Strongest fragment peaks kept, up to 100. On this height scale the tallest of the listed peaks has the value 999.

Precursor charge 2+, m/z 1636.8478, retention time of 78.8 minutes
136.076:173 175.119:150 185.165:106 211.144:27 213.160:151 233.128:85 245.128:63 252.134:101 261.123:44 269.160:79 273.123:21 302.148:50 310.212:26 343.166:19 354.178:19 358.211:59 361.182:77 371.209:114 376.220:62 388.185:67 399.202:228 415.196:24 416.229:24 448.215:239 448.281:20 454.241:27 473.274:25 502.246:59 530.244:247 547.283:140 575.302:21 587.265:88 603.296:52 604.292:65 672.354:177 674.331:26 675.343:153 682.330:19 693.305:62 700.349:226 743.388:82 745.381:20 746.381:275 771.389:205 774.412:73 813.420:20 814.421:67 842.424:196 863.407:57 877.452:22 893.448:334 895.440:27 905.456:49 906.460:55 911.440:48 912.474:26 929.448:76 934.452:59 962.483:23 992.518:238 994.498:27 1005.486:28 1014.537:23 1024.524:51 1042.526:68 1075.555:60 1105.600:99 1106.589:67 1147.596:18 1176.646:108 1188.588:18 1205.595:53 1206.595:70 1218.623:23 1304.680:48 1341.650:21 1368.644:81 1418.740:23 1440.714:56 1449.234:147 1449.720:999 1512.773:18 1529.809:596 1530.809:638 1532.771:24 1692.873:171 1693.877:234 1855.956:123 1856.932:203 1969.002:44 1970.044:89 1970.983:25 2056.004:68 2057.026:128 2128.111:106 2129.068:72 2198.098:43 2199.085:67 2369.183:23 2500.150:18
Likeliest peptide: LVYPPGFMGLAASLYYPQQAIVFAQVSGER
Confidence: 99%
Elemental formula: C154H230N36O41S
Monoisotopic mass: 3271.6740 Da
Precursor error: +2.2 ppm
Cleavages seen: 22 of 29
Taxon: Homo sapiens
Order taken from the database: L1-V2, P5-F7, A11-S13, P17-Q18, G28-E29
Ion assignments:
| m/z | ion |
|---|---|
| 136.076 | immonium Y |
| 175.119 | y1 |
| 185.165 | a2 |
| 213.160 | b2 |
| 252.134 | int PPG |
| 302.148 | int PGF |
| 354.178 | int PQQ |
| 358.211 | b3-H2O |
| 361.182 | y3 |
| 376.220 | b3 |
| 399.202 | int PPGF |
| 415.196 | int YPPG |
| 448.215 | y4 |
| 473.274 | b4 |
| 530.244 | int PPGFM |
| 547.283 | y5 |
| 587.265 | int PPGFMG |
| 603.296 | int PGFMGL |
| 675.343 | y6 |
| 746.381 | y7 |
| 774.412 | b7 |
| 893.448 | y8 |
| 905.456 | b8 |
| 906.460 | b8 isotope |
| 962.483 | b9 |
| 992.518 | y9 |
| 1075.555 | b10 |
| 1105.600 | y10 |
| 1147.596 | y21-NH3++ |
| 1176.646 | y11 |
| 1304.680 | b13 |
| 1440.714 | y27-NH3++ |
| 1449.234 | y27++ |
| 1512.773 | y14-NH3 |
| 1529.809 | y14 |
| 1530.809 | y14 isotope |
| 1692.873 | y15 |
| 1693.877 | y15 isotope |
| 1855.956 | y16 |
| 1969.002 | b18 |
| 2198.098 | y20 |
| 2199.085 | y20 isotope |

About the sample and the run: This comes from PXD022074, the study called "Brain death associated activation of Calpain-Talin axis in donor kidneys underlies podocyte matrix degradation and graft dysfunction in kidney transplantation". Taxon: Homo sapiens. The protease here was trypsin. Data acquired on Q Exactive HF.